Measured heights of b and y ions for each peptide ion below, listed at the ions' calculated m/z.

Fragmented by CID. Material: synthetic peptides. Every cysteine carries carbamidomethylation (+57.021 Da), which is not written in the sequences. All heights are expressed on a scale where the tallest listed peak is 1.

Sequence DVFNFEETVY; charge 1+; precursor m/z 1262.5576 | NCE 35
BEGIN PEAKS
* 1081.484 : 1.00 [b9]
* 982.415 : 0.26 [b8]
* 881.368 : 0.13 [b7]
* 752.325 : 0.05 [b6]
* 623.282 : 0.04 [b5]
* 787.351 : 0.03 [y6]
* 1048.462 : 0.02 [y8]
* 901.394 : 0.01 [y7]
* 640.282 : 0.01 [y5]
* 476.214 : 0.01 [b4]
* 1147.531 : 0.01 [y9]
* 511.240 : 0.01 [y4]
* 382.197 : 0.01 [y3]
* 362.171 : 0.01 [b3]
END PEAKS

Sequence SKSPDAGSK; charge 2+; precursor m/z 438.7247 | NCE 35
BEGIN PEAKS
* 661.315 : 1.00 [y7]
* 216.134 : 0.37 [b2]
* 395.209 : 0.34 [y8 2+]
* 574.283 : 0.32 [y6]
* 362.203 : 0.28 [y4]
* 643.305 : 0.15 [b7]
* 515.246 : 0.14 [b5]
* 303.166 : 0.12 [b3]
* 234.145 : 0.06 [y2]
* 400.219 : 0.05 [b4]
* 365.672 : 0.05 [b8 2+]
* 331.161 : 0.03 [y7 2+]
* 200.613 : 0.02 [b4 2+]
* 147.113 : 0.02 [y1]
* 239.119 : 0.02 [y5 2+]
* 730.337 : 0.02 [b8]
* 477.230 : 0.01 [y5]
* 293.645 : 0.01 [b6 2+]
* 258.127 : 0.01 [b5 2+]
END PEAKS

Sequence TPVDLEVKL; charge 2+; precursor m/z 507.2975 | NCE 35
BEGIN PEAKS
* 456.774 : 1.00 [y8 2+]
* 754.398 : 0.69 [b7]
* 441.750 : 0.57 [b8 2+]
* 655.330 : 0.52 [b6]
* 359.265 : 0.45 [y3]
* 716.419 : 0.43 [y6]
* 815.487 : 0.41 [y7]
* 260.197 : 0.23 [y2]
* 601.392 : 0.22 [y5]
* 882.493 : 0.19 [b8]
* 413.203 : 0.16 [b4]
* 488.308 : 0.15 [y4]
* 298.176 : 0.13 [b3]
* 199.108 : 0.13 [b2]
* 408.247 : 0.11 [y7 2+]
* 526.287 : 0.07 [b5]
* 912.540 : 0.06 [y8]
* 301.200 : 0.01 [y5 2+]
END PEAKS

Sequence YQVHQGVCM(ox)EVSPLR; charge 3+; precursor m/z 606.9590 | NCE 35
BEGIN PEAKS
* 472.288 : 1.00 [y4]
* 764.374 : 0.76 [y13 2+]
* 674.295 : 0.69 [b11 2+]
* 504.236 : 0.69 [y8 2+]
* 571.356 : 0.52 [y5]
* 714.840 : 0.38 [y12 2+]
* 812.405 : 0.37 [b7]
* 624.760 : 0.37 [b10 2+]
* 700.399 : 0.29 [y6]
* 385.256 : 0.20 [y3]
* 847.434 : 0.19 [y7]
* 292.129 : 0.18 [b2]
* 717.811 : 0.16 [b12 2+]
* 560.239 : 0.15 [b9 2+]
* 424.221 : 0.13 [y7 2+]
* 486.721 : 0.13 [b8 2+]
* 528.257 : 0.12 [b4]
* 646.310 : 0.11 [y11 2+]
* 972.436 : 0.11 [b8]
* 656.315 : 0.08 [b5]
* 822.879 : 0.07 [b14 2+]
* 1007.465 : 0.07 [y8]
* 828.403 : 0.06 [y14 2+]
* 713.337 : 0.06 [b6]
* 582.281 : 0.06 [y10 2+]
* 391.198 : 0.06 [b3]
* 553.770 : 0.05 [y9 2+]
* 406.706 : 0.05 [b7 2+]
* 175.119 : 0.02 [y1]
* 288.203 : 0.01 [y2]
* 1248.514 : 0.01 [b10]
* 286.182 : 0.01 [y5 2+]
* 357.172 : 0.01 [b6 2+]
* 1119.471 : 0.01 [b9]
* 1291.613 : 0.01 [y11]
* 236.648 : 0.01 [y4 2+]
* 193.132 : 0.01 [y3 2+]
* 1163.555 : 0.01 [y10]
* 1347.582 : 0.01 [b11]
* 1106.533 : 0.01 [y9]
* 1434.614 : 0.01 [b12]
END PEAKS

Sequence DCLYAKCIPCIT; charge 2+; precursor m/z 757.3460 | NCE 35
BEGIN PEAKS
* 1024.459 : 1.00 [b8]
* 490.233 : 0.64 [y4]
* 697.817 : 0.40 [b11 2+]
* 641.275 : 0.18 [b10 2+]
* 962.480 : 0.08 [y8]
* 623.249 : 0.07 [b5]
* 891.443 : 0.06 [y7]
* 1125.543 : 0.04 [y9]
* 699.833 : 0.04 [y11 2+]
* 552.212 : 0.04 [b4]
* 1281.542 : 0.04 [b10]
* 389.149 : 0.03 [b3]
* 1121.512 : 0.02 [b9]
* 911.375 : 0.02 [b7]
* 603.317 : 0.02 [y5]
* 276.065 : 0.01 [b2]
* 393.180 : 0.01 [y3]
* 561.260 : 0.01 [b9 2+]
* 1238.627 : 0.01 [y10]
* 619.817 : 0.01 [y10 2+]
* 233.150 : 0.01 [y2]
* 512.733 : 0.01 [b8 2+]
* 446.225 : 0.01 [y7 2+]
* 456.191 : 0.01 [b7 2+]
* 763.348 : 0.01 [y6]
* 563.275 : 0.01 [y9 2+]
* 376.176 : 0.01 [b6 2+]
* 751.344 : 0.01 [b6]
* 1394.627 : 0.01 [b11]
* 1398.658 : 0.01 [y11]
END PEAKS

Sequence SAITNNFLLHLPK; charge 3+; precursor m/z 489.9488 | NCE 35
BEGIN PEAKS
* 655.385 : 1.00 [y11 2+]
* 598.843 : 0.39 [y10 2+]
* 159.076 : 0.04 [b2]
* 548.319 : 0.03 [y9 2+]
* 690.904 : 0.03 [y12 2+]
* 272.160 : 0.02 [b3]
* 373.208 : 0.01 [b4]
* 720.477 : 0.01 [y6]
* 607.393 : 0.01 [y5]
* 601.294 : 0.01 [b6]
* 357.250 : 0.01 [y3]
* 434.276 : 0.01 [y7 2+]
* 360.742 : 0.01 [y6 2+]
* 244.166 : 0.01 [y2]
* 556.298 : 0.01 [b10 2+]
* 748.362 : 0.01 [b7]
* 247.658 : 0.01 [y4 2+]
* 661.367 : 0.01 [b12 2+]
* 304.200 : 0.01 [y5 2+]
* 494.309 : 0.01 [y4]
* 861.446 : 0.01 [b8]
* 612.840 : 0.01 [b11 2+]
* 147.113 : 0.01 [y1]
* 867.545 : 0.01 [y7]
* 981.588 : 0.01 [y8]
* 1095.631 : 0.01 [y9]
END PEAKS

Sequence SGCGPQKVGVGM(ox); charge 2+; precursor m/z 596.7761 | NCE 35
BEGIN PEAKS
* 970.477 : 1.00 [b10]
* 814.388 : 0.69 [b8]
* 524.749 : 0.63 [y10 2+]
* 223.075 : 0.42 [y2]
* 888.461 : 0.38 [y9]
* 478.233 : 0.33 [y5]
* 831.439 : 0.33 [y8]
* 1027.499 : 0.31 [b11]
* 379.165 : 0.29 [y4]
* 715.319 : 0.27 [b7]
* 871.409 : 0.21 [b9]
* 606.328 : 0.19 [y6]
* 322.143 : 0.09 [y3]
* 305.091 : 0.09 [b3]
* 362.113 : 0.09 [b4]
* 485.742 : 0.08 [b10 2+]
* 514.253 : 0.06 [b11 2+]
* 553.260 : 0.06 [y11 2+]
* 416.223 : 0.06 [y8 2+]
* 444.734 : 0.05 [y9 2+]
* 1048.491 : 0.02 [y10]
* 734.387 : 0.02 [y7]
* 436.208 : 0.01 [b9 2+]
* 459.166 : 0.01 [b5]
* 367.697 : 0.01 [y7 2+]
* 358.163 : 0.01 [b7 2+]
END PEAKS

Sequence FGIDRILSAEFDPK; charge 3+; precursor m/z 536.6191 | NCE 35
BEGIN PEAKS
* 682.846 : 1.00 [b12 2+]
* 702.380 : 0.46 [y12 2+]
* 702.393 : 0.46 [b6]
* 244.166 : 0.42 [y2]
* 793.373 : 0.31 [y7]
* 645.838 : 0.29 [y11 2+]
* 730.891 : 0.24 [y13 2+]
* 731.372 : 0.23 [b13 2+]
* 815.477 : 0.22 [b7]
* 506.261 : 0.20 [y4]
* 408.242 : 0.18 [b7 2+]
* 551.798 : 0.14 [b10 2+]
* 635.304 : 0.14 [y5]
* 706.341 : 0.13 [y6]
* 451.758 : 0.11 [b8 2+]
* 487.277 : 0.09 [b9 2+]
* 397.190 : 0.07 [y7 2+]
* 510.274 : 0.07 [y9 2+]
* 902.509 : 0.06 [b8]
* 589.309 : 0.06 [b5]
* 625.332 : 0.05 [b11 2+]
* 588.325 : 0.05 [y10 2+]
* 973.547 : 0.05 [b9]
* 433.208 : 0.04 [b4]
* 205.097 : 0.04 [b2]
* 359.193 : 0.04 [y3]
* 453.732 : 0.03 [y8 2+]
* 351.700 : 0.03 [b6 2+]
* 318.155 : 0.03 [y5 2+]
* 318.181 : 0.03 [b3]
* 295.158 : 0.03 [b5 2+]
* 353.674 : 0.02 [y6 2+]
* 906.457 : 0.02 [y8]
* 1102.589 : 0.02 [b10]
* 1019.541 : 0.01 [y9]
* 1364.684 : 0.01 [b12]
END PEAKS

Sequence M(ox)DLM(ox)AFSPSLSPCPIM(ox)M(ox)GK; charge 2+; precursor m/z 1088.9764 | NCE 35
BEGIN PEAKS
* 1349.626 : 1.00 [y12]
* 1052.457 : 0.83 [y9]
* 1436.658 : 0.73 [y13]
* 965.425 : 0.69 [y8]
* 828.327 : 0.30 [b7]
* 741.295 : 0.24 [b6]
* 1125.495 : 0.24 [b10]
* 1212.527 : 0.23 [b11]
* 708.342 : 0.20 [y6]
* 901.403 : 0.14 [y16 2+]
* 1583.727 : 0.13 [y14]
* 1469.611 : 0.12 [b13]
* 594.226 : 0.11 [b5]
* 1654.764 : 0.09 [y15]
* 1165.541 : 0.09 [y10]
* 498.205 : 0.07 [y4]
* 1252.573 : 0.06 [y11]
* 1679.748 : 0.05 [b15]
* 523.189 : 0.05 [b4]
* 1012.411 : 0.05 [b9]
* 868.373 : 0.03 [y7]
* 351.170 : 0.03 [y3]
* 1826.783 : 0.02 [b16]
* 376.154 : 0.02 [b3]
* 792.367 : 0.02 [y14 2+]
* 1801.799 : 0.02 [y16]
* 827.885 : 0.02 [y15 2+]
* 1973.819 : 0.01 [b17]
* 611.289 : 0.01 [y5]
* 1566.664 : 0.01 [b14]
* 1309.580 : 0.01 [b12]
* 675.317 : 0.01 [y12 2+]
* 718.833 : 0.01 [y13 2+]
* 1015.459 : 0.01 [y18 2+]
* 526.732 : 0.01 [y9 2+]
* 583.274 : 0.01 [y10 2+]
END PEAKS

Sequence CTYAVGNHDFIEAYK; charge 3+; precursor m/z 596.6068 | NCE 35
BEGIN PEAKS
* 763.867 : 1.00 [y13 2+]
* 682.336 : 0.36 [y12 2+]
* 646.817 : 0.20 [y11 2+]
* 639.782 : 0.15 [b11 2+]
* 568.772 : 0.14 [y9 2+]
* 511.751 : 0.12 [y8 2+]
* 814.391 : 0.09 [y14 2+]
* 885.435 : 0.08 [y7]
* 496.186 : 0.07 [b4]
* 770.408 : 0.07 [y6]
* 262.086 : 0.07 [b2]
* 425.149 : 0.05 [b3]
* 510.256 : 0.05 [y4]
* 452.193 : 0.04 [b8 2+]
* 381.213 : 0.04 [y3]
* 509.706 : 0.04 [b9 2+]
* 310.176 : 0.03 [y2]
* 583.240 : 0.03 [b10 2+]
* 443.221 : 0.03 [y7 2+]
* 623.340 : 0.03 [y5]
* 704.304 : 0.02 [b12 2+]
* 1022.494 : 0.01 [y8]
* 821.354 : 0.01 [b14 2+]
* 1018.405 : 0.01 [b9]
* 903.378 : 0.01 [b8]
* 766.319 : 0.01 [b7]
* 312.174 : 0.01 [y5 2+]
* 1478.637 : 0.01 [b13]
* 1193.559 : 0.01 [y10]
END PEAKS

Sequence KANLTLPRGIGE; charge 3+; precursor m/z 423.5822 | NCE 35
BEGIN PEAKS
* 628.341 : 1.00 [y6]
* 314.674 : 0.66 [y6 2+]
* 532.832 : 0.44 [b10 2+]
* 641.398 : 0.33 [b6]
* 528.314 : 0.25 [b5]
* 561.343 : 0.21 [b11 2+]
* 205.082 : 0.12 [y2]
* 264.661 : 0.11 [b5 2+]
* 371.216 : 0.10 [y7 2+]
* 321.203 : 0.10 [b6 2+]
* 741.425 : 0.07 [y7]
* 447.780 : 0.05 [b8 2+]
* 148.060 : 0.05 [y1]
* 375.187 : 0.02 [y4]
* 531.289 : 0.01 [y5]
* 427.266 : 0.01 [b4]
* 476.290 : 0.01 [b9 2+]
* 570.822 : 0.01 [y11 2+]
* 369.729 : 0.01 [b7 2+]
* 318.166 : 0.01 [y3]
* 266.148 : 0.01 [y5 2+]
* 535.304 : 0.01 [y10 2+]
* 200.139 : 0.01 [b2]
* 478.282 : 0.01 [y9 2+]
* 214.137 : 0.01 [b4 2+]
* 1121.679 : 0.01 [b11]
END PEAKS